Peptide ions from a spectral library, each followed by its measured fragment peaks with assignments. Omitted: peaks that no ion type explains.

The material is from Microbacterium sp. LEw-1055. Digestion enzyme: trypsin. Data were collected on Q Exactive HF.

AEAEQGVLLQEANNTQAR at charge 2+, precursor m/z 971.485
173.092: I = 242 <a2>
175.119: I = 112 <y1>
183.075: I = 61 <b2-H2O>
186.086: I = 70 <internal QG>
201.087: I = 999 <b2>
240.096: I = 97 <internal EQ-H2O>
246.154: I = 189 <y2>
258.108: I = 108 <internal EQ>
272.124: I = 315 <b3>
285.156: I = 93 <internal QGV>
329.144: I = 240 <internal AEQ>
401.168: I = 65 <b4>
475.264: I = 89 <y4>
685.319: I = 72 <b7>
703.347: I = 91 <y6>
774.389: I = 440 <y7>
903.424: I = 464 <y8>
1014.454: I = 72 <y9-NH3>
1031.483: I = 623 <y9>
1144.568: I = 570 <y10>
1257.654: I = 705 <y11>
1356.719: I = 73 <y12>
1413.751: I = 404 <y13>
Conf.: 0.99